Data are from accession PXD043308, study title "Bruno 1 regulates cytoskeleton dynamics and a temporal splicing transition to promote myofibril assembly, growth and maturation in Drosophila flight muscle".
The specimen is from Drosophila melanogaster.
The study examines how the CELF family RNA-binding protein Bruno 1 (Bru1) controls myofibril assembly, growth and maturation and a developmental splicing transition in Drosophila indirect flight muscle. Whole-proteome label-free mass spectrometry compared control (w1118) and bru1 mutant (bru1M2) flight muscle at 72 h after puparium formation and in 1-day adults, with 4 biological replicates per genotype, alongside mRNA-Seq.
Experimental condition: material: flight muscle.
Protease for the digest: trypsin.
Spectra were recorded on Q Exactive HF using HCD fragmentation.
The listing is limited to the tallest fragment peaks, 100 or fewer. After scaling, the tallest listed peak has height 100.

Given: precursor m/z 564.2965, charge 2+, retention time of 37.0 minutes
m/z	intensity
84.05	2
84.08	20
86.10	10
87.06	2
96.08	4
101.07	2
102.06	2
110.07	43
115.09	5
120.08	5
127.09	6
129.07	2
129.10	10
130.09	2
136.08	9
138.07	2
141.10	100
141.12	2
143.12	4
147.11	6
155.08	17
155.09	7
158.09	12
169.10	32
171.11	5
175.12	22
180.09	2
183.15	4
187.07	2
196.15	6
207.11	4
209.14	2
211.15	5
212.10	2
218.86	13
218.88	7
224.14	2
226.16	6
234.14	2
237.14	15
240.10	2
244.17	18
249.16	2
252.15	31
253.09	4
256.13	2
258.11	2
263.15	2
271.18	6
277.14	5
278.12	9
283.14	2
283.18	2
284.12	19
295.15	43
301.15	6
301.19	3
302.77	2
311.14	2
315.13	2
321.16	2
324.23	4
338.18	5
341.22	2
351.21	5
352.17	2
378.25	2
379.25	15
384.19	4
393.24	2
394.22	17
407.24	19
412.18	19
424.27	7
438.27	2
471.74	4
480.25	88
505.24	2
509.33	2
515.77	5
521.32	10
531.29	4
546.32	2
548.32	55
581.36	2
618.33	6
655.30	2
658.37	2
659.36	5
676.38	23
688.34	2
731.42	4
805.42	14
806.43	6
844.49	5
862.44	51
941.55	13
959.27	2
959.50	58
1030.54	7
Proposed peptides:
* PAPGEQPLYR (confident, 99%)
PTMs: none
Molecular formula: C51H78N14O15
Calculated mass: 1126.5771 Da
Share of listed intensity explained: 56%
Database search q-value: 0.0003
From protein: Congested-like trachea protein (colt, Q9VQG4)
Protein positions: 49-58
Precursor neutral mass: 1126.578 Da
Marked peaks: 175.12 (y1); 338.18 (y2); 548.32 (y4); 676.38 (y5); 805.42 (y6); 862.44 (y7); 959.50 (y8); 480.25 (y8^2+); 515.77 (y9^2+); 169.10 (b2); 158.09 (y1-NH3); 321.16 (y2-NH3); 531.29 (y4-NH3); 659.36 (y5-NH3); 471.74 (y8-NH3^2+); 141.10 (a2); 127.09 (int PG-CO); 155.08 (int PG); 183.15 (int PL-CO); 187.07 (int GE); 211.15 (int PL); 240.10 (int EQ-H2O); 258.11 (int EQ); 284.12 (int PGE); 315.13 (int GEQ); 412.18 (int PGEQ); 84.05 (imm(E-H2O)); 86.10 (imm(L/I)); 101.07 (imm(Q)); 102.06 (imm(E)); 136.08 (imm(Y))